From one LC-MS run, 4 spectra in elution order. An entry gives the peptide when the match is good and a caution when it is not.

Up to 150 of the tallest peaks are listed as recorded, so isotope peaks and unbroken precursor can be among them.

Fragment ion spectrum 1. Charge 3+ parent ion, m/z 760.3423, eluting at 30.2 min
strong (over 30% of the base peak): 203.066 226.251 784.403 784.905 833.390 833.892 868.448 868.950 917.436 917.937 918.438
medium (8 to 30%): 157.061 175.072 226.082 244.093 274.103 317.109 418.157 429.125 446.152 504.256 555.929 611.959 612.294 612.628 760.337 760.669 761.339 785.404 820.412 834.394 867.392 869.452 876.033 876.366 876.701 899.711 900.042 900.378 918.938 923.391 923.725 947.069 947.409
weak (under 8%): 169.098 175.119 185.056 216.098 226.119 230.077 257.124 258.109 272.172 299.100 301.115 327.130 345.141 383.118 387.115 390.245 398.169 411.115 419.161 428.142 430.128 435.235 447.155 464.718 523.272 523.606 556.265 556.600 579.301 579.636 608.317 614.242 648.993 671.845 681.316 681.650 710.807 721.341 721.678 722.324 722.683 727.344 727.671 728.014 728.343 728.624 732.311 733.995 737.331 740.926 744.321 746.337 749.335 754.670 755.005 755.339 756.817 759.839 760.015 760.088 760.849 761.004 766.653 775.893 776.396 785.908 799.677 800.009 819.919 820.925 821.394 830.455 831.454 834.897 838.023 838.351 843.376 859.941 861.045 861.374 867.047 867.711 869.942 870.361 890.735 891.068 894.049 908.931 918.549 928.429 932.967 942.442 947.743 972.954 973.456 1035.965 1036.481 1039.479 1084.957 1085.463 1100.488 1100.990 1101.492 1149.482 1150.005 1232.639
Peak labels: PA internal 169.10; a2 175.07; y1 175.12; b2-H2O 185.06; b2 203.07; NE-CO internal 216.10; NE-H2O internal 226.08; PQ internal 226.12; DN internal 230.08; NE internal 244.09; QQ internal 257.12; y2 272.17; b3-H2O 299.10; b3 317.11; a4 418.16; a4 isotope 419.16; b4-H2O 428.14; b4-NH3 429.13; b4-NH3 isotope 430.13; y3 435.24; b4 446.15; b4 isotope 447.16; y7²⁺ 464.72; y4-H3PO4 504.26; b6 614.24; y11-H3PO4²⁺ 671.85; precursor-NH3³⁺ 754.67; precursor-NH3³⁺ isotope 755.01; precursor-NH3³⁺ 2nd isotope 755.34; precursor³⁺ 760.34; precursor³⁺ isotope 760.67; precursor³⁺ 2nd isotope 761.00; precursor³⁺ 3rd isotope 761.34; y13-H3PO4²⁺ 784.40; y13-H3PO4²⁺ isotope 784.91; y13-H3PO4²⁺ 2nd isotope 785.40; y13-H3PO4²⁺ 3rd isotope 785.91; y14-H3PO4²⁺ 819.92; y7-H3PO4 830.46; y7-H3PO4 isotope 831.45; y13²⁺ 833.39; y13²⁺ isotope 833.89; y13²⁺ 2nd isotope 834.39; y13²⁺ 3rd isotope 834.90; y15-H3PO4²⁺ 868.45; y15-H3PO4²⁺ isotope 868.95; y15-H3PO4²⁺ 2nd isotope 869.45; y15-NH3²⁺ 908.93; y15²⁺ 917.44; y15²⁺ isotope 917.94; y15²⁺ 2nd isotope 918.44; y15²⁺ 3rd isotope 918.94; y7 928.43; y16-H3PO4²⁺ 932.97; y16-H2O²⁺ 972.95; y16-H2O²⁺ isotope 973.46
Match: SDNEPAPQQQQQPTKS(+79.97)YPR 90% or SDNEPAPQQQQQPT(+79.97)KSYPR 5%
The peaks do not settle the modification site.
Calculated mass: 2278.0016 Da; Measured neutral mass: 2278.005 Da

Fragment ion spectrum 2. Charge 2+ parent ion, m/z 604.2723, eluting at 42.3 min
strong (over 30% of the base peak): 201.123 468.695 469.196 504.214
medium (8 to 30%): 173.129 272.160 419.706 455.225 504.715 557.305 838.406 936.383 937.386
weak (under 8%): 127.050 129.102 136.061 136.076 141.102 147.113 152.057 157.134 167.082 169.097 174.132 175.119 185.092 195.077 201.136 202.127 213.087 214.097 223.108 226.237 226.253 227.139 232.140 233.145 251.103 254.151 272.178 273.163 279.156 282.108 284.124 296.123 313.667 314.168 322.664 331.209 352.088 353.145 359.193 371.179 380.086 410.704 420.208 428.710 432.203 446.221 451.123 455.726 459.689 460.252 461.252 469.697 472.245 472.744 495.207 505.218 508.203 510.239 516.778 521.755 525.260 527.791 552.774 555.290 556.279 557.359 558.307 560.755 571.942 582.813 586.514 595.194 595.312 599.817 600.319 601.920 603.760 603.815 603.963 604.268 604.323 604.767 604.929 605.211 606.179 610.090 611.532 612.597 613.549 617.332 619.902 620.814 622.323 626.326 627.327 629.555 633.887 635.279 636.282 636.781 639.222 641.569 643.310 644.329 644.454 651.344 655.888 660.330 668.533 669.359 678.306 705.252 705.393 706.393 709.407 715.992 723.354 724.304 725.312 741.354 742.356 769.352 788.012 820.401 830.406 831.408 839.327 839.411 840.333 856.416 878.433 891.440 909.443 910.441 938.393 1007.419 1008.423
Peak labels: AP-CO internal 141.10; AP internal 169.10; a2 173.13; a2 isotope 174.13; y1 175.12; PD-CO internal 185.09; b2 201.12; b2 isotope 202.13; PD internal 213.09; y2 232.14; y2 isotope 233.15; b3-H2O 254.15; b3 272.16; b3 isotope 273.16; y5²⁺ 279.16; APD internal 284.12; y6-H3PO4²⁺ 313.67; y6-H3PO4²⁺ isotope 314.17; y3 331.21; y7-H3PO4²⁺ 371.18; PDS(+79.97) internal 380.09; y8-H3PO4²⁺ 419.71; y8-H3PO4²⁺ isotope 420.21; APDS(+79.97) internal 451.12; y9-H3PO4²⁺ 455.23; y9-H3PO4²⁺ isotope 455.73; y8-H2O²⁺ 459.69; y4 460.25; y4 isotope 461.25; y8²⁺ 468.70; y8²⁺ isotope 469.20; y8²⁺ 2nd isotope 469.70; y9-H2O²⁺ 495.21; y9²⁺ 504.21; y9²⁺ isotope 504.72; y9²⁺ 2nd isotope 505.22; y5 557.31; y5 isotope 558.31; y10²⁺ 560.76; precursor²⁺ 604.27; precursor²⁺ isotope 604.77; PDS(+79.97)PE internal 606.18; y6-H3PO4 626.33; y6-H3PO4 isotope 627.33; PDS(+79.97)PEV internal 705.25; y6 724.30; y6 isotope 725.31; y7-H3PO4 741.35; y7-H3PO4 isotope 742.36; y8-H3PO4 838.41; y7 839.33; y8-H3PO4 isotope 839.41; y7 isotope 840.33; b9-H3PO4 878.43; y9-H3PO4 909.44; y9-H3PO4 isotope 910.44; y8 936.38; y8 isotope 937.39; y8 2nd isotope 938.39; y9 1007.42; y9 isotope 1008.42
Match: SLAPDS(+79.97)PEVGR 99%
Calculated mass: 1206.5282 Da; Measured neutral mass: 1206.530 Da

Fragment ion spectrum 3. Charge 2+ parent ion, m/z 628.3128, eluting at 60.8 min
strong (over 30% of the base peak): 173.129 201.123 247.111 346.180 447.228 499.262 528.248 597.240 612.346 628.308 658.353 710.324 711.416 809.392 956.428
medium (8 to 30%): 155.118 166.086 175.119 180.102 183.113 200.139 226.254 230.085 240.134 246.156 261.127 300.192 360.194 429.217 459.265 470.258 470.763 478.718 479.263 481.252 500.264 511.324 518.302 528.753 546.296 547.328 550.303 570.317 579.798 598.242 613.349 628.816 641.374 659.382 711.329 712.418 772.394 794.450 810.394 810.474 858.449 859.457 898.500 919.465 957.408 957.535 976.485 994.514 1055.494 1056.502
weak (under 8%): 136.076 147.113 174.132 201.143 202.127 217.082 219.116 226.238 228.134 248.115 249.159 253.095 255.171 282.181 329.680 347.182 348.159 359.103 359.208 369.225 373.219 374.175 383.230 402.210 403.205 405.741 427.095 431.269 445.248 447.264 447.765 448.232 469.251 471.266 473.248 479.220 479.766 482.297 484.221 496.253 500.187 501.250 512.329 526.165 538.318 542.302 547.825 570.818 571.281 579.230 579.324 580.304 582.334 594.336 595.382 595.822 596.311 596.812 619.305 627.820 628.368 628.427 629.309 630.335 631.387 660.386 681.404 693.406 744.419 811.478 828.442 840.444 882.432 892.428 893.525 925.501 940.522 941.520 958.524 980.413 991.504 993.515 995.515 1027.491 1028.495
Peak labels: a2 173.13; a2 isotope 174.13; y1 175.12; b2-H2O 183.11; b2 201.12; b2 isotope 202.13; VM(+15.99)-CO internal 219.12; y2 246.16; VM(+15.99) internal 247.11; VM(+15.99) internal isotope 248.12; b3-H2O 282.18; b3 300.19; VVM(+15.99) internal 346.18; VVM(+15.99) internal isotope 347.18; M(+15.99)VL internal 360.19; b4-CH4SO 383.23; y4-H3PO4 402.21; b4-H2O 429.22; VVM(+15.99)V internal 445.25; b4 447.23; b4 isotope 448.23; VM(+15.99)VL internal 459.27; y8²⁺ 478.72; y8²⁺ isotope 479.22; y9-H3PO4²⁺ 479.26; y9-H3PO4²⁺ isotope 479.77; b5-CH4SO 482.30; y9-CH4SO²⁺ 496.25; y5-H3PO4 499.26; y4 500.19; y5-H3PO4 isotope 500.26; a5 518.30; y9²⁺ 528.25; y9²⁺ isotope 528.75; b5 546.30; y5-H2O 579.23; precursor-H3PO4²⁺ 579.32; b6-CH4SO 595.38; precursor-CH4SO²⁺ 596.31; precursor-CH4SO²⁺ isotope 596.81; y5 597.24; y5 isotope 598.24; y6-H3PO4 612.35; y6-H3PO4 isotope 613.35; precursor-H2O²⁺ 619.31; precursor²⁺ 628.31; a6 631.39; b6-H2O 641.37; b6 659.38; b6 isotope 660.39; y6 710.32; y6 isotope 711.33; y7-H3PO4 711.42; y7-H3PO4 isotope 712.42; y7 809.39; y7 isotope 810.39; y8-H3PO4 858.45; y8-H3PO4 isotope 859.46; y8-CH4SO 892.43; y8 956.43; y9-CH4SO 991.50; y9 1055.49; y9 isotope 1056.50
Match: TVVM(+15.99)VLPSS(+79.97)AR 55% or TVVM(+15.99)VLPS(+79.97)SAR 45%
The peaks do not settle the modification site.
Measured neutral mass: 1254.611 Da

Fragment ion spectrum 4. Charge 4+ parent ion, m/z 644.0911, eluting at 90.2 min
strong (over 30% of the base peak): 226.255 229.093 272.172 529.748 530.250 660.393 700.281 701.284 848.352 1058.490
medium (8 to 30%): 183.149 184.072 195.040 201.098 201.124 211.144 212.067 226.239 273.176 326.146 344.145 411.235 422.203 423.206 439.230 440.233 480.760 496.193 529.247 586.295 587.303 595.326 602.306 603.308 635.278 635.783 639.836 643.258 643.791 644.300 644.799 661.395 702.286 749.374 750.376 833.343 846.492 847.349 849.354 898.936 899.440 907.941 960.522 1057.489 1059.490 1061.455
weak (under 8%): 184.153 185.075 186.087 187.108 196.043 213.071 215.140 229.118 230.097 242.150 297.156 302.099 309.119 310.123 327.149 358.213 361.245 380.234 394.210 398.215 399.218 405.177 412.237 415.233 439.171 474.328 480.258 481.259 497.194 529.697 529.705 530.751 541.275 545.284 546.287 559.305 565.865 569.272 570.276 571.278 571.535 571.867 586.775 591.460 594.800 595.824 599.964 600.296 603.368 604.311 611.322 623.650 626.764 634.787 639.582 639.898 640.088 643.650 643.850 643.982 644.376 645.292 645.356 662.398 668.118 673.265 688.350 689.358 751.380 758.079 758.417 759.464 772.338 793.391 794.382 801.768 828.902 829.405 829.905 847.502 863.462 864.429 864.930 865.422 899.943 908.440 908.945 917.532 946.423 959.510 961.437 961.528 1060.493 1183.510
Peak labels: b3 302.10; y3 361.25; y7²⁺ 380.23; y8-NH3²⁺ 415.23; y4 474.33; y5 603.37; precursor-H2O⁴⁺ 639.58; precursor-NH3⁴⁺ 639.84; precursor-NH3⁴⁺ isotope 640.09; y6 660.39; y6 isotope 661.40; y6 2nd isotope 662.40; b6 673.27; y21³⁺ 758.08; y21³⁺ isotope 758.42; y7 759.46; b7 772.34; b14²⁺ 793.39; b15²⁺ 828.90; b15²⁺ isotope 829.41; b15²⁺ 2nd isotope 829.91; y8 846.49; y8 isotope 847.50; b16²⁺ 864.43; b16²⁺ isotope 864.93; b17-H2O²⁺ 898.94; b17-H2O²⁺ isotope 899.44; b17-H2O²⁺ 2nd isotope 899.94; b17²⁺ 907.94; b17²⁺ isotope 908.44; b17²⁺ 2nd isotope 908.95; y9 917.53
Match: GDEEELVKENVKNTAASVGEITLK 90%
Calculated mass: 2572.3232 Da; Measured neutral mass: 2572.335 Da

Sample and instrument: Sampled organism(s): Arabidopsis thaliana. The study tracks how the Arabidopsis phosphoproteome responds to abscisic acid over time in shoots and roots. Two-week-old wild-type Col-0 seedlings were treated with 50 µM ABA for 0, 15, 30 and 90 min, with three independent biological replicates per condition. Cleavage enzyme: trypsin. The mass spectrometer used was Q Exactive, with HCD as the fragmentation method.